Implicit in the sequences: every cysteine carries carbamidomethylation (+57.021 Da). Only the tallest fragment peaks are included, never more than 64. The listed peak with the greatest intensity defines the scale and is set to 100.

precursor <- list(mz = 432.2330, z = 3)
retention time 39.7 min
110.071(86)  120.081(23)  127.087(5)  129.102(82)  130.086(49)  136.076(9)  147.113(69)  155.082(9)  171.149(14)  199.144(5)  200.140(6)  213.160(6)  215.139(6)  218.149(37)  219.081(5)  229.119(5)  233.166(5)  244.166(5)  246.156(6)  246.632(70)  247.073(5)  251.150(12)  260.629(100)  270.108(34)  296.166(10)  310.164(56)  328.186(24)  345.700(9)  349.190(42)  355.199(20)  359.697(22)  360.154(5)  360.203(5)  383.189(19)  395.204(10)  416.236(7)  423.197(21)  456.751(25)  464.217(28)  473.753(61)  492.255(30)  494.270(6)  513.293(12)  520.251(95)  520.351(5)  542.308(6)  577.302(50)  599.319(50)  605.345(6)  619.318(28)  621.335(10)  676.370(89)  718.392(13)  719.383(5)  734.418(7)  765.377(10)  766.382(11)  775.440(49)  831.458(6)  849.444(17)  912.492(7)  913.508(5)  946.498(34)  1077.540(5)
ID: PGDLHVVLDMAK - 0.99
Modified residues: none
Molecular formula: C57H95N15O17S
Precursor error: +1.6 ppm
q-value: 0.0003
From protein: Pre-rRNA-processing protein TSR1 homolog (TSR1, Q2NL82)
Location: 140-151
Measured neutral mass: 1293.677 Da
Order taken from the database: none
Explained peaks:
110.071(86) [immonium H]  120.081(23) [?]  127.087(5) [a2]  129.102(82) [y1-H2O]  130.086(49) [y1-NH3]  136.076(9) [?]  147.113(69) [y1]  155.082(9) [b2]  171.149(14) [int. VV-CO]  199.144(5) [int. VV]  200.140(6) [y2-H2O]  213.160(6) [int. VL]  215.139(6) [?]  218.149(37) [y2]  219.081(5) [int. DM-CO]  229.119(5) [int. DL]  233.166(5) [?]  244.166(5) [?]  246.156(6) [?]  246.632(70) [?]  247.073(5) [int. DM]  251.150(12) [int. LH]  260.629(100) [b5²⁺]  270.108(34) [b3]  296.166(10) [?]  310.164(56) [b6²⁺]  328.186(24) [int. VLD]  345.700(9) [?]  349.190(42) [y3]  355.199(20) [a4]  359.697(22) [b7²⁺]  360.154(5) [?]  360.203(5) [?]  383.189(19) [b4]  395.204(10) [?]  416.236(7) [b8²⁺]  423.197(21) [int. GDLH]  456.751(25) [y8²⁺]  464.217(28) [y4]  473.753(61) [b9²⁺]  492.255(30) [a5]  494.270(6) [?]  513.293(12) [y9²⁺]  520.251(95) [b5]  520.351(5) [?]  542.308(6) [?]  577.302(50) [y5]  599.319(50) [y11²⁺]  605.345(6) [?]  619.318(28) [b6]  621.335(10) [?]  676.370(89) [y6]  718.392(13) [b7]  719.383(5) [?]  734.418(7) [?]  765.377(10) [?]  766.382(11) [?]  775.440(49) [y7]  831.458(6) [?]  849.444(17) [?]  912.492(7) [y8]  913.508(5) [?]  946.498(34) [b9]  1077.540(5) [b10]

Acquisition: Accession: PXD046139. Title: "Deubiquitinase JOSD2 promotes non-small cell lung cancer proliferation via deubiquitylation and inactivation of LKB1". Organism of origin: Homo sapiens. The sample: material: cell lysate affinity pull-down. The protein sample was treated with trypsin for digestion. Which instrument and fragmentation? Q Exactive Plus and HCD.